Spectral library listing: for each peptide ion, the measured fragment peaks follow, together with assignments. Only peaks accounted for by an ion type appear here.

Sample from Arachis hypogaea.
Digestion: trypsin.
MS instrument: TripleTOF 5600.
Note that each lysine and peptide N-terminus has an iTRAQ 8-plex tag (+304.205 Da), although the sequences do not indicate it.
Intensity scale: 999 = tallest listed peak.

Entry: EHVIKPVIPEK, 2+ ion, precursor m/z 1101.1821
434.254 497 b1
571.314 542 b2
659.414 148 y3-H2O
670.375 411 b3
677.415 827 y3
762.978 316 b8(2+)
783.474 407 b4
884.568 272 y10(2+)
986.610 688 y6
1197.736 181 b5-H2O
1215.747 999 b5
1411.911 182 b7
Confidence: 99%

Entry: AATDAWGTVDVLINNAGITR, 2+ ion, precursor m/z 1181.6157
159.091 284 imm(W)
376.243 999 b1
446.273 135 y4
447.282 419 b2
548.325 134 b3
663.360 418 b4
734.388 489 b5
745.410 176 y7
920.480 636 b6
971.553 163 y9
1070.617 938 y10
1172.641 322 prec-H2O(2+)
1292.645 322 b10
1391.694 163 b11
1442.787 328 y14
Confidence: 99%

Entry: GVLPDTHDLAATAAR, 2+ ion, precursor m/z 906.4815
305.209 242 intact tag
362.236 621 b1
433.310 319 a2
461.297 689 b2
560.304 113 y6
574.396 518 b3
673.391 688 y7
786.451 344 b5
897.481 239 prec-H2O(2+)
925.487 215 y9
1026.542 328 y10
1139.584 112 b8
1238.617 999 y12
1351.697 483 y13
1450.743 104 y14
Confidence: 99%